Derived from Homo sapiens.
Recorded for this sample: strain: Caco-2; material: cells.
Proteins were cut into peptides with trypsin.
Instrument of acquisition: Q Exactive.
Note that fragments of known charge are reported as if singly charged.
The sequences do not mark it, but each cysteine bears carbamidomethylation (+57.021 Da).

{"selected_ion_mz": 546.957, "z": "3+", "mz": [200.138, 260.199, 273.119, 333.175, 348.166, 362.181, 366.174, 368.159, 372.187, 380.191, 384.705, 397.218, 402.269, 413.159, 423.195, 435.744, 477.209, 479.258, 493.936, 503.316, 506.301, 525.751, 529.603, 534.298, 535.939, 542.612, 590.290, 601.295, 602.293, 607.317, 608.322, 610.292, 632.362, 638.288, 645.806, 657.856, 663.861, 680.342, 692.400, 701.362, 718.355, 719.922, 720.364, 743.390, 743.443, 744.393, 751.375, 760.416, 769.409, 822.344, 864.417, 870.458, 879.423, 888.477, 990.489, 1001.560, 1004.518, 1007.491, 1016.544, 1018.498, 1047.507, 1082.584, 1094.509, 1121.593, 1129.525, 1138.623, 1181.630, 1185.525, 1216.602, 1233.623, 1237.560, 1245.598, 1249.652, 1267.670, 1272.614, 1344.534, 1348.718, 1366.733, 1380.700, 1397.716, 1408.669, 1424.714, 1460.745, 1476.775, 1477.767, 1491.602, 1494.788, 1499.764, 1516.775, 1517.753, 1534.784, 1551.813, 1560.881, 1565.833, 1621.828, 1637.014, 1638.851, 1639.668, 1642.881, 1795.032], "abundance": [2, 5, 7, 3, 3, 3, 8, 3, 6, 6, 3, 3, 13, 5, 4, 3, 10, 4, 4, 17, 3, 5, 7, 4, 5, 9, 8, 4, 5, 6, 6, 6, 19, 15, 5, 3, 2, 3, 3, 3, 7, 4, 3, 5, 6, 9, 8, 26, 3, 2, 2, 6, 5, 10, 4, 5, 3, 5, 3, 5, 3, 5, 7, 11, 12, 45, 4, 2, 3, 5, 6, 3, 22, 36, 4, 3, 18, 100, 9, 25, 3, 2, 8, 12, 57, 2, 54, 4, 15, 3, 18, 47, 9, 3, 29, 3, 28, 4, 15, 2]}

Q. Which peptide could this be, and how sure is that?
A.
  SGQVEHLQQETAALK	0.99

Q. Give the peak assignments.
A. y(2) 260.199, b(3) 273.119, int(VEH-H2O) 348.166, int(EHL-H2O) 362.181, int(VEH) 366.174, b(4) 372.187, int(EHL) 380.191, y(4) 402.269, int(VEHL) 479.258, y(5) 503.316, b(11)-H2O²⁺ 610.292, y(6) 632.362, b(6) 638.288, b(12)-H2O²⁺ 645.806, y(7)-NH3 743.390, b(7) 751.375, y(7) 760.416, y(8)-H2O 870.458, b(8) 879.423, y(8) 888.477, y(9) 1001.560, b(9) 1007.491, y(10)-NH3 1121.593, y(10) 1138.623, y(11)-H2O 1249.652, y(11) 1267.670, y(12)-H2O 1348.718, y(12) 1366.733, y(13)-H2O 1476.775, y(13)-NH3 1477.767, y(13) 1494.788, y(14)-NH3 1534.784, y(14) 1551.813, prec 1638.851